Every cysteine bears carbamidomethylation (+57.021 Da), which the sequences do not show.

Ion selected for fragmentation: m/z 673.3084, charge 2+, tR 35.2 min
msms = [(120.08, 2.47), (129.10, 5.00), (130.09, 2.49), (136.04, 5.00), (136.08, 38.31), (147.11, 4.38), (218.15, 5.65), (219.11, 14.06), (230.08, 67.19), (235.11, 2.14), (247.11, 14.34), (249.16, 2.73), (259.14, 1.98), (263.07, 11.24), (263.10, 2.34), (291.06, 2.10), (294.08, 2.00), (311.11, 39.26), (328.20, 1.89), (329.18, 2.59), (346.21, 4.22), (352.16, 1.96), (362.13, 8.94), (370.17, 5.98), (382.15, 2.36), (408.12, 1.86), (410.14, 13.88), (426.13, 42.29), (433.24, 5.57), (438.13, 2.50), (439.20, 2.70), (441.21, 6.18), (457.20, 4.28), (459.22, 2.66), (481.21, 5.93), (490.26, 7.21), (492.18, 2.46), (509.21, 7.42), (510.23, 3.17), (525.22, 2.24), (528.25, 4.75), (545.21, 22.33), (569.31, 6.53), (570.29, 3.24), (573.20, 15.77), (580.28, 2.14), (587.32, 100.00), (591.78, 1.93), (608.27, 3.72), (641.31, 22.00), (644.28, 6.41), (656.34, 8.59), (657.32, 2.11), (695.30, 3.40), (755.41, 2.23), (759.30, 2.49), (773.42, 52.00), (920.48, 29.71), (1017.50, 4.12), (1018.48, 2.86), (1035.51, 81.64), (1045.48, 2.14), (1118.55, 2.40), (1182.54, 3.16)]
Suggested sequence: YM(+15.99)DFVSPGSQAK [very high]
Modifications: oxidation on M2
Matched intensity: 81%
Cleavages seen: 10 of 11
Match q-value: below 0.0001
Organism: Pisum sativum
Ions assigned:
120.08	imm F
129.10	y1-H2O
130.09	y1-NH3
136.08	imm Y
147.11	y1
218.15	y2
235.11	int DF-CO
247.11	b2-CH4SO
263.07	int M(+15.99)D
263.10	int DF
311.11	b2
328.20	y3-H2O
329.18	y3-NH3
346.21	y3
362.13	b3-CH4SO
370.17	int PGSQ
408.12	b3-H2O
410.14	int M(+15.99)DF
426.13	b3
433.24	y4
441.21	int PGSQA
490.26	y5
509.21	b4-CH4SO
545.21	a4
569.31	y6-H2O
570.29	y6-NH3
573.20	b4
587.32	y6
591.78	y11++
608.27	b5-CH4SO
641.31	p-CH4SO++
656.34	y7-H2O
657.32	y7-NH3
695.30	b6-CH4SO
755.41	y8-H2O
759.30	b6
773.42	y8
920.48	y9
1017.50	y10-H2O
1018.48	y10-NH3
1035.51	y10
1118.55	y11-CH4SO
1182.54	y11

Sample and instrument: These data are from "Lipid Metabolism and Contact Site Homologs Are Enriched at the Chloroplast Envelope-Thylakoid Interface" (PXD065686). Sampled organism(s): Lathyrus oleraceus. Conditions of this sample: material: chloroplast membrane fraction; extract: sucrose gradient membrane fraction, in-gel tryptic digest. The proteins were cleaved with trypsin. Data were collected on Orbitrap Eclipse.